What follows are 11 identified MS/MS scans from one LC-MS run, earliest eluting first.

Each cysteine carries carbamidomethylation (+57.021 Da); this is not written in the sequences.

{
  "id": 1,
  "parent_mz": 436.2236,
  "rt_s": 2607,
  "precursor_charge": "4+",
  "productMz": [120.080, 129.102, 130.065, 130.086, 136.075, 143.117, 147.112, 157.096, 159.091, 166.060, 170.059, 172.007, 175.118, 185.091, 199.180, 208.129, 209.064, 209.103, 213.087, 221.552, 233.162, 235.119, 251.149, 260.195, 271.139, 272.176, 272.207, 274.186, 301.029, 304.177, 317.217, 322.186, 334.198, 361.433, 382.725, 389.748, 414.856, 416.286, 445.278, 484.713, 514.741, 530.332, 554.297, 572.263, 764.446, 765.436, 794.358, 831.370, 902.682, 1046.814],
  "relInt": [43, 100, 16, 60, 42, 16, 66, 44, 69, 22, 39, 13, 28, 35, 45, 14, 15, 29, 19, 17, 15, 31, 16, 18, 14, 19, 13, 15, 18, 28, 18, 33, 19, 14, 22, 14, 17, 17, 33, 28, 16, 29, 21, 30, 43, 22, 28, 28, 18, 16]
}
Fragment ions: 147.112 -> y1 +K | 260.195 -> y2 +L | 317.217 -> y3 +G | 416.286 -> y4 +V | 530.332 -> y5 +N | 334.198 -> y6^2 +H | 764.446 -> y7 +P | 382.725 -> y7^2 | 185.091 -> b2 +SP | 129.102 -> y1-H2O | 130.086 -> y1-NH3 | 157.096 -> a2 | 271.139 -> internal NVG | 159.091 -> immonium W
Possible sequences:
1. SPDGGQHWLPHNVGLK [0.99]
Mods: none; Intensity explained: 40%; From protein: BNR repeat protein (NITMOv2_0429, A0A0K2G7F3); Protein positions: 103-118; Observed mass: 1740.865 Da

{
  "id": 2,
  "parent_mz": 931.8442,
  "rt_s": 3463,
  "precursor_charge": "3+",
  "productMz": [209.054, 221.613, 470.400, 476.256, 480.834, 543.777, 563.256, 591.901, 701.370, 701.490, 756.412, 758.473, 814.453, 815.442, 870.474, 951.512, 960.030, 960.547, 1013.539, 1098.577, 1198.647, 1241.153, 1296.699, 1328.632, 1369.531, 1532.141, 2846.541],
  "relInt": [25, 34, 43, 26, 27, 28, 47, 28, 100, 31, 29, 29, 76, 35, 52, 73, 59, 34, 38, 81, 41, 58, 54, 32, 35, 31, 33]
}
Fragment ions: 701.370 -> y7 | 814.453 -> y8 +L | 951.512 -> y9 +H | 476.256 -> y9^2 | 1098.577 -> y10 +F | 1296.699 -> y12 +VV | 960.030 -> y18^2 | 1241.153 -> y24^2 | 870.474 -> y25^3 +K | 563.256 -> internal PSSPGH
Possible sequences:
1. AIKPSSPGHPLNQAVVVFHLGGNVAQR [0.90]
Mods: none; Intensity explained: 53%; From protein: Putative helicase (NITMOv2_3787, A0A0K2GGT4); Protein positions: 378-404; Observed mass: 2792.511 Da

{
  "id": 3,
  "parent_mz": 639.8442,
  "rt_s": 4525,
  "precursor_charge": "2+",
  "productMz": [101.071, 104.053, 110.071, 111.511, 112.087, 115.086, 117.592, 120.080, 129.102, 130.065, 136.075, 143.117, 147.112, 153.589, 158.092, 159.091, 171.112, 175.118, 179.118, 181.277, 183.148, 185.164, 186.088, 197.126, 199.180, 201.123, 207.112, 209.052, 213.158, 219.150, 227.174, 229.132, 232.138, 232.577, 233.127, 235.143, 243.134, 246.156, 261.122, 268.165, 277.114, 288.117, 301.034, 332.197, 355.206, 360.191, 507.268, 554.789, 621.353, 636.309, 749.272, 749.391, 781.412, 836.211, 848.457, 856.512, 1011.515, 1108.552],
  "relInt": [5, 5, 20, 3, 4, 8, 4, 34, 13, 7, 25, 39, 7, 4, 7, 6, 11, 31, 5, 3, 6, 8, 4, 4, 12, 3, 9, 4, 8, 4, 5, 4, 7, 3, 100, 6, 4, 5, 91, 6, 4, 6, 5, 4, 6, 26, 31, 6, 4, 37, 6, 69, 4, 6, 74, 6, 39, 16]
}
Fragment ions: 175.118 -> y1 +R | 246.156 -> y2 +A | 507.268 -> y4 +FN | 636.309 -> y5 +E | 749.391 -> y6 +L | 848.457 -> y7 +V | 1011.515 -> y8 +Y | 554.789 -> y9^2 +P | 171.112 -> b2 +GL | 268.165 -> b3 +P | 158.092 -> y1-NH3 | 229.132 -> y2-NH3 | 143.117 -> a2 | 185.164 -> internal VL-CO | 186.088 -> internal NA | 213.158 -> internal VL | 233.127 -> internal PY-CO | 243.134 -> internal LE | 261.122 -> internal PY | 360.191 -> internal PYV | 112.087 -> immonium R-NH3 | 120.080 -> immonium F | 136.075 -> immonium Y
Possible sequences:
1. GLPYVLEFNAR [0.99]
Mods: none; Intensity explained: 75%; From protein: Phosphoribosylamine--glycine ligase (purD, A0A0K2GC88); Protein positions: 277-287; Observed mass: 1277.674 Da

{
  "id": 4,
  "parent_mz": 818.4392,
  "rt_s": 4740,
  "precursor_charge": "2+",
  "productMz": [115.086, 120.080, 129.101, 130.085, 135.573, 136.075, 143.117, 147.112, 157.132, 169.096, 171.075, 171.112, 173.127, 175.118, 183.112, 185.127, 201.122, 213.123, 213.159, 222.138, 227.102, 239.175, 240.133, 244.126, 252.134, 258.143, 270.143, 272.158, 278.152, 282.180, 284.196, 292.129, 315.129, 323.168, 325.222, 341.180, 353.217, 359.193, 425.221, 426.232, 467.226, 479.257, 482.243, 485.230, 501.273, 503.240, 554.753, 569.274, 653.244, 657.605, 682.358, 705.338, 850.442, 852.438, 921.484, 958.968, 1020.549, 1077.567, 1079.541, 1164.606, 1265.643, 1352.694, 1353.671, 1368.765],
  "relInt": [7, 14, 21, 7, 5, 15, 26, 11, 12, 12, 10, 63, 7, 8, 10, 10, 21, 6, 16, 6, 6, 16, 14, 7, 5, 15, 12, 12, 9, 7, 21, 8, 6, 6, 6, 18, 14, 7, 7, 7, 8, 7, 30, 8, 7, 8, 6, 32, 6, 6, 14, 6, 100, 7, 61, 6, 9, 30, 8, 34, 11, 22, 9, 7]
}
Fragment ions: 147.112 -> y1 +K | 278.152 -> y2 +M | 425.221 -> y3 +F | 482.243 -> y4 +G | 569.274 -> y5 +S | 682.358 -> y6 +L | 850.442 -> y8 +PA | 921.484 -> y9 +A | 1020.549 -> y10 +V | 1077.567 -> y11 +G | 1164.606 -> y12 +S | 1265.643 -> y13 +T | 1352.694 -> y14 +S | 171.112 -> b2 +VA | 284.196 -> b3 +I | 129.101 -> y1-H2O | 130.085 -> y1-NH3 | 353.217 -> b4-H2O | 143.117 -> a2 | 157.132 -> internal AI-CO | 169.096 -> internal AP | 173.127 -> internal IS-CO | 183.112 -> internal IS-H2O | 185.127 -> internal AI | 201.122 -> internal IS | 240.133 -> internal APA | 244.126 -> internal SGV | 258.143 -> internal LSG | 272.158 -> internal AIS | 282.180 -> internal PAL | 292.129 -> internal SGF | 426.232 -> internal PALSG | 120.080 -> immonium F
Possible sequences:
1. VAISTSGVAPALSGFMK [0.99]
Mods: none; Intensity explained: 73%; From protein: precorrin-2 dehydrogenase (NITMOv2_1745, A0A0K2GB39); Protein positions: 128-144; Observed mass: 1634.864 Da

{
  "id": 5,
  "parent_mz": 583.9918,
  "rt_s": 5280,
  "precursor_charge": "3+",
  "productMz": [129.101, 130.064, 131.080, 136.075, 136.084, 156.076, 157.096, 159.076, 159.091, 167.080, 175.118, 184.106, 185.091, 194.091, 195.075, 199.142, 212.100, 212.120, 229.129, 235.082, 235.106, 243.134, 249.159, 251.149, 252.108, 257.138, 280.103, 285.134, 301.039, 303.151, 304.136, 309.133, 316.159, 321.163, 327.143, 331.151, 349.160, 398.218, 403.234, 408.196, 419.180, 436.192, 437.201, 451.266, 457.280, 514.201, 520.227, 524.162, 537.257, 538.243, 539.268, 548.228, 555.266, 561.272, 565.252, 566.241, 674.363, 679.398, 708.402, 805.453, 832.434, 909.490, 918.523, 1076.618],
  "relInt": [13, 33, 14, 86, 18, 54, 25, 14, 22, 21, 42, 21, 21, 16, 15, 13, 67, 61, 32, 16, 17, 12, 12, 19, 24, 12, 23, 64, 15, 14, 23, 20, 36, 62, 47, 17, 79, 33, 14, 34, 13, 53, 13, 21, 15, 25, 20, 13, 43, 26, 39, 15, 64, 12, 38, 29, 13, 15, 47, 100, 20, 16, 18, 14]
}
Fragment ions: 175.118 -> y1 +R | 451.266 -> y3 +LY | 708.402 -> y6 +SGI | 805.453 -> y7 +P | 403.234 -> y7^2 | 159.076 -> b2 +GT | 832.434 -> b7 | 131.080 -> a2 | 398.218 -> internal IFH | 136.075 -> immonium Y
Possible sequences:
1. GTYIFHLIPSGILYR [0.90]
Mods: none; Intensity explained: 21%; From protein: Adenylosuccinate synthetase (purA, A0A0K2GHK8); Protein positions: 48-62; Observed mass: 1748.954 Da

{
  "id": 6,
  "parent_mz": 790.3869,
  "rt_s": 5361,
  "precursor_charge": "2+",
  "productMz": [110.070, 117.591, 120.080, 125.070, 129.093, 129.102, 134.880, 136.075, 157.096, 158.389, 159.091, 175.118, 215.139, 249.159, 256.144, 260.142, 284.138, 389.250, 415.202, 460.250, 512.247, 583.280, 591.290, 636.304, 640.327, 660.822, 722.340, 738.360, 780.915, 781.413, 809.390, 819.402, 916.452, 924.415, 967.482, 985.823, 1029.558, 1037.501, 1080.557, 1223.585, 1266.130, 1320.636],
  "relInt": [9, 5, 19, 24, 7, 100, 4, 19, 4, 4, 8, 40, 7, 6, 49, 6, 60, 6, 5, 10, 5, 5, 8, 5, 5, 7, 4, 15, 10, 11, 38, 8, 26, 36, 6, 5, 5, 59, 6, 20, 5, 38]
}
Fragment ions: 175.118 -> y1 +R | 460.250 -> y4 +GLD | 591.290 -> y5 +M | 738.360 -> y6 +F | 809.390 -> y7 +A | 924.415 -> y8 +D | 1037.501 -> y9 +L | 1223.585 -> y10 +W | 1320.636 -> y11 +P | 660.822 -> y11^2 | 260.142 -> b2 +MK | 256.144 -> internal PW-CO | 284.138 -> internal PW | 512.247 -> internal PWLD | 120.080 -> immonium F | 159.091 -> immonium W
Possible sequences:
1. MKPWLDAFMGLDR [0.99]
Mods: none; Intensity explained: 58%; From protein: DUF3501 domain-containing protein (NITMOv2_4339, A0A0K2GIE2); Protein positions: 101-113; Observed mass: 1578.759 Da

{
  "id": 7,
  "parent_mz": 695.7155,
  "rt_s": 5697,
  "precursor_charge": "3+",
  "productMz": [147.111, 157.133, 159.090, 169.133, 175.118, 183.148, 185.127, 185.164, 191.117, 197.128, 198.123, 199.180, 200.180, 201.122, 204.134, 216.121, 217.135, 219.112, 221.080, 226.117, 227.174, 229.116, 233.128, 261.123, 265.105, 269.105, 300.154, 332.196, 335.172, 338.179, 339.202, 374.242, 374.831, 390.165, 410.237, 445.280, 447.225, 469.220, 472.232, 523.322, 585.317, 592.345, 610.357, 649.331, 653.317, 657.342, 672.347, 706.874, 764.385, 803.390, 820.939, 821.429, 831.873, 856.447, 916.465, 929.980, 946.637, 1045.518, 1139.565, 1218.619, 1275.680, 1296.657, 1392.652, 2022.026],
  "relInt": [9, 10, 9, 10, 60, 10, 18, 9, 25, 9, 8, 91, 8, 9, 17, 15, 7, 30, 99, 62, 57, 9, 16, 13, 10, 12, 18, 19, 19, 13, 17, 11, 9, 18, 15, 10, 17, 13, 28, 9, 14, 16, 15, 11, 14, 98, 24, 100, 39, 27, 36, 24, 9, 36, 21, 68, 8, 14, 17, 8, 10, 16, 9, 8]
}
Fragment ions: 175.118 -> y1 +R | 657.342 -> y12^2 | 706.874 -> y13^2 +V | 764.385 -> y14^2 +D | 820.939 -> y15^2 +L | 856.447 -> y16^2 +A | 929.980 -> y17^2 +F | 227.174 -> b2 +LI | 374.242 -> b3 +F | 445.280 -> b4 +A | 1296.657 -> y12-NH3 | 199.180 -> a2 | 157.133 -> internal AL-CO | 169.133 -> internal VP-CO | 185.127 -> internal AL | 191.117 -> internal FA-CO | 197.128 -> internal VP | 201.122 -> internal LD-CO | 219.112 -> internal FA | 229.116 -> internal LD | 300.154 -> internal ALD | 332.196 -> internal IFA | 447.225 -> internal FALD
Possible sequences:
1. LIFALDVPSAAEADRLLDR [0.90]
Mods: none; Intensity explained: 53%; From protein: Orotidine 5'-phosphate decarboxylase (pyrF, A0A0K2GJ42); Protein positions: 10-28; Observed mass: 2084.125 Da

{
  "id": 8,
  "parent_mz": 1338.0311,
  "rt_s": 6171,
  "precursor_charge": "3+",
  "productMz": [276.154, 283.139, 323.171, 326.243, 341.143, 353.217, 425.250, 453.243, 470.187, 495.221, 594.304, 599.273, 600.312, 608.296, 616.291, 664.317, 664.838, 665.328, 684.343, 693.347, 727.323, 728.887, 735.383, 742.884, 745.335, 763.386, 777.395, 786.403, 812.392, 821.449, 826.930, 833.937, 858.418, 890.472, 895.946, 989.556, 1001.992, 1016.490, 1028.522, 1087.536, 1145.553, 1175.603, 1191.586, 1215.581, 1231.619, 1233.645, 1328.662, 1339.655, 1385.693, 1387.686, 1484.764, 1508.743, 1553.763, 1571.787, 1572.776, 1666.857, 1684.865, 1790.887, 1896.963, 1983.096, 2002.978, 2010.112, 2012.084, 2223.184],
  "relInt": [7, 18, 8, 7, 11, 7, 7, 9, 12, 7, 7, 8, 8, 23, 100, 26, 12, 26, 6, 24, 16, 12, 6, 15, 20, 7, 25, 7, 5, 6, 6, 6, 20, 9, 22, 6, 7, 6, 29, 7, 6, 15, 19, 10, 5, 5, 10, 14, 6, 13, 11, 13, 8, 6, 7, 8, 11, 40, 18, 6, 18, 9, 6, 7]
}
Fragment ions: 276.154 -> y2 +EK | 616.291 -> y5 +PNE | 745.335 -> y6 +E | 858.418 -> y7 +L | 1028.522 -> y9 +GL | 1191.586 -> y10 +Y | 1508.743 -> y13 +GLF | 1790.887 -> y16 +PGQ | 895.946 -> y16^2 | 2002.978 -> y18 +PD | 1001.992 -> y18^2 | 326.243 -> b3 +IIV | 989.556 -> b10 | 2010.112 -> b21 | 599.273 -> y5-NH3 | 727.323 -> y6-H2O | 1571.787 -> y30-H2O^2 | 283.139 -> internal PGQ | 323.171 -> internal PGPA | 341.143 -> internal EPN | 453.243 -> internal PGQGL | 470.187 -> internal EPNE | 495.221 -> internal PDPGQ | 600.312 -> internal PGQGLF
Possible sequences:
1. IIVPGPAGFHPPSAAQLGVSLPDPGQGLFYGLLEPNEEK [0.90]
Mods: none; Intensity explained: 50%; From protein: 2-oxoglutarate:ferredoxin oxidoreductase delta subunit (forD, A0A0K2G932); Protein positions: 13-51; Observed mass: 4011.071 Da

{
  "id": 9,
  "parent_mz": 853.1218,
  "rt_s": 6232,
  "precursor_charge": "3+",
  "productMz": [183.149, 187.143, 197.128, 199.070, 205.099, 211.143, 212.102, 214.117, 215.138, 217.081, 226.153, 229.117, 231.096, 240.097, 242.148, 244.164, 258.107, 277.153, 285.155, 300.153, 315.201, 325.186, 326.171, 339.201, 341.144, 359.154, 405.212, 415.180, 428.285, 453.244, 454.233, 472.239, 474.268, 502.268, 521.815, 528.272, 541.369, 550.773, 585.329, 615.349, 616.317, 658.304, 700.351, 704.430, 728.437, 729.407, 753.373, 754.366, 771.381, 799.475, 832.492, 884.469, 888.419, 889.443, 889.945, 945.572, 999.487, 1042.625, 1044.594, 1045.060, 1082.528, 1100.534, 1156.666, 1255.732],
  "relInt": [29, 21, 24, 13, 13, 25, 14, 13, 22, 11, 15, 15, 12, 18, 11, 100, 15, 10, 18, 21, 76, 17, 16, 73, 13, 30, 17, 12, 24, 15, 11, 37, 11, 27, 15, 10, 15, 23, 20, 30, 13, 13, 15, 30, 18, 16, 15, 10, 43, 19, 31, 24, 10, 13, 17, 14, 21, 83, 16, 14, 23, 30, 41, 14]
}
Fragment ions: 244.164 -> y2 +PK | 315.201 -> y3 +A | 428.285 -> y4 +I | 541.369 -> y5 +L | 704.430 -> y6 +Y | 832.492 -> y7 +Q | 945.572 -> y8 +L | 1042.625 -> y9 +P | 521.815 -> y9^2 | 1156.666 -> y10 +N | 1255.732 -> y11 +V | 729.407 -> y13^2 +MA | 215.138 -> b2 +IT | 472.239 -> b4 +EQ | 585.329 -> b5 +I | 700.351 -> b6 +D | 771.381 -> b7 +A | 884.469 -> b8 +L | 999.487 -> b9 +D | 1100.534 -> b10 +T | 226.153 -> y2-H2O | 197.128 -> b2-H2O | 326.171 -> b3-H2O | 454.233 -> b4-H2O | 753.373 -> b7-H2O | 754.366 -> b7-NH3 | 1082.528 -> b10-H2O | 187.143 -> a2 | 183.149 -> internal PL-CO | 199.070 -> internal DT-H2O | 211.143 -> internal PL | 212.102 -> internal NP | 214.117 -> internal VN | 217.081 -> internal DT | 229.117 -> internal ID | 231.096 -> internal TE | 240.097 -> internal EQ-H2O | 242.148 -> internal QI | 258.107 -> internal EQ | 277.153 -> internal YL | 285.155 -> internal AVN | 300.153 -> internal IDA | 325.186 -> internal NPL | 339.201 -> internal PLQ | 341.144 -> internal TEQ-H2O | 359.154 -> internal TEQ | 405.212 -> internal LQY | 415.180 -> internal DALD | 453.244 -> internal NPLQ | 615.349 -> internal PLQYL
Possible sequences:
1. ITEQIDALDTMAVNPLQYLIAPK [0.99]
Mods: none; Intensity explained: 85%; From protein: Toluene transporter subunit: membrane component of ABC superfamily (yrbE, A0A0K2G968); Protein positions: 124-146; Observed mass: 2556.344 Da

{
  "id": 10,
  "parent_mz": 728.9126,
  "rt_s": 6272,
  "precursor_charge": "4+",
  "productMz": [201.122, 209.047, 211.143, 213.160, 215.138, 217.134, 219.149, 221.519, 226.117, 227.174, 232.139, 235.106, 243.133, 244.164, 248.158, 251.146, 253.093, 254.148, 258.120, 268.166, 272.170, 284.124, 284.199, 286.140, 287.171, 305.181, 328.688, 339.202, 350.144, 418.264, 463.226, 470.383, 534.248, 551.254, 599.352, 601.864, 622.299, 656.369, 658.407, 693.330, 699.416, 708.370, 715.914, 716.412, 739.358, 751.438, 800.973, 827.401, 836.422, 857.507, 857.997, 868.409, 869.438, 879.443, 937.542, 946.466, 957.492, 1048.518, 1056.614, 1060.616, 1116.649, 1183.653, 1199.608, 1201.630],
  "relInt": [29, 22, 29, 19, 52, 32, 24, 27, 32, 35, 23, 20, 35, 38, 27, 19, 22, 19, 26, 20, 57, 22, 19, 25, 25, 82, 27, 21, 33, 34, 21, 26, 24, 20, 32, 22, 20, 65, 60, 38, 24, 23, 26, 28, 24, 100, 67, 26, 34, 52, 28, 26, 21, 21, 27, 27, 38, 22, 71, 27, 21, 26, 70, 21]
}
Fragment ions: 248.158 -> y2 +TK | 305.181 -> y3 +G | 418.264 -> y4 +I | 601.864 -> y11^2 | 658.407 -> y12^2 +I | 715.914 -> y13^2 +D | 751.438 -> y14^2 +A | 800.973 -> y15^2 +V | 857.507 -> y16^2 +L | 1116.649 -> y20^2 | 1199.608 -> b10 | 287.171 -> y3-H2O | 201.122 -> y4-NH3^2 | 286.140 -> internal VAD | 350.144 -> internal PDH | 463.226 -> internal PDHL | 716.412 -> y13^2 iso1
Possible sequences:
1. LAFPDHLYLELVADIVSRPVVFIGTK [0.90]
Mods: none; Intensity explained: 35%; From protein: Novel STAND NTPase 5 domain-containing protein (NITMOv2_0746, A0A0K2G995); Protein positions: 195-220; Observed mass: 2911.621 Da

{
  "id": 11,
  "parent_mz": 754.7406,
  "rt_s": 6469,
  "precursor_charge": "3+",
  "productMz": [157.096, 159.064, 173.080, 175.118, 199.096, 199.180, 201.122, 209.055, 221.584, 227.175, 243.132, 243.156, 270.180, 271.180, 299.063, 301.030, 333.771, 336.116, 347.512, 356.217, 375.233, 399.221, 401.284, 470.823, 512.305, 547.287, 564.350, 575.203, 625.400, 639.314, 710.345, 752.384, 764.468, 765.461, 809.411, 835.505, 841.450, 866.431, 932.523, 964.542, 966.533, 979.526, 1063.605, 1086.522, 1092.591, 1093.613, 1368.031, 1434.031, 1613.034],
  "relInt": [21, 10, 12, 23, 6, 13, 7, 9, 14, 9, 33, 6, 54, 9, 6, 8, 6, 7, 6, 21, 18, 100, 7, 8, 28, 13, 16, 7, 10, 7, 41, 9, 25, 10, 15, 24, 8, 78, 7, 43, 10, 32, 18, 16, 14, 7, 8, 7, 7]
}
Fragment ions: 175.118 -> y1 +R | 401.284 -> y3 +IL | 564.350 -> y4 +Y | 764.468 -> y6 +SL | 835.505 -> y7 +A | 964.542 -> y8 +E | 1063.605 -> y9 +V | 841.450 -> b10 | 1086.522 -> b12 +MN | 271.180 -> y2-NH3 | 639.314 -> b8-H2O | 752.384 -> b9-H2O
Possible sequences:
1. LGEGTGAALAMNLVEASLYILR [0.90]
Mods: none; Intensity explained: 23%; From protein: Nicotinate-nucleotide--dimethylbenzimidazole phosphoribosyltransferase (cobT, A0A0K2GBR3); Protein positions: 316-337; Observed mass: 2261.200 Da

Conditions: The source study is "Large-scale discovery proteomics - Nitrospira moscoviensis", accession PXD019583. Species sampled: Nitrospira moscoviensis. Recorded for this sample: run type: fraction series; strain: M-1; genome: NZ_CP011801.1; material: cells; medium: NOB mineral salts medium with nitrite; setting: membrane bioreactor, steady state; extract: soluble protein fraction, high pH reversed-phase fractionated; fraction: high pH fraction 8. The protein sample was treated with trypsin for digestion. Tandem mass spectra were obtained on Q Exactive.